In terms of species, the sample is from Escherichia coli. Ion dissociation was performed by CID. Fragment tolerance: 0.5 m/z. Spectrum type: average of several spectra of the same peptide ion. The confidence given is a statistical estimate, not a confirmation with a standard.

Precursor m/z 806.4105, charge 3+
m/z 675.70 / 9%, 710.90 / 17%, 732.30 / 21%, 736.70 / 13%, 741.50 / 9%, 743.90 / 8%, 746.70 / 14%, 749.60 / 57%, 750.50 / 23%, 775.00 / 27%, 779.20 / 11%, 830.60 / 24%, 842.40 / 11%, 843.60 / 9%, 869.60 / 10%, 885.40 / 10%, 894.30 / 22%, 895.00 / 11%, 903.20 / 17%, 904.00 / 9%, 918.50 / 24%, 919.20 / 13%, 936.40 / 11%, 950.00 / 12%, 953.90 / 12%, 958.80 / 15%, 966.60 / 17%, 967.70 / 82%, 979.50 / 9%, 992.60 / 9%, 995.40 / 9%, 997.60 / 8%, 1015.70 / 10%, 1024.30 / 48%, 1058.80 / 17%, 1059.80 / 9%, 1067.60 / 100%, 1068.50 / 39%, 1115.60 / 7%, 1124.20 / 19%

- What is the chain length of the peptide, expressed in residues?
  The peptide is 22 residues long.

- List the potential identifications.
  GLLSLEQQGAAHFFGEPM(+15.99)LDIK
Confidence in the match: 99%

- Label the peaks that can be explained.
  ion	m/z
y12++	710.90
y6	732.30
b7 or b14-H2O++	741.50
y14++	775.00
b8	869.60
y16++	903.20
y8	918.50
y17++	967.70
b10-H2O	979.50
b10	997.60
y18++	1024.30
y19++	1067.60
y20++	1124.20

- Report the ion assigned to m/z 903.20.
  m/z: 903.20 | Ion: y16++ | Description: the last 16 residues (QQGAAHFFGEPMLDIK), charge 2+

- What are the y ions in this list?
  y6, y8, y12, y14, y16, y17, y18, y19 and y20.

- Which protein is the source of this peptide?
  Uncharacterized protein YjgR (yjgR, P39342), residues 186 to 207.

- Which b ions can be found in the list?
  b8 and b10.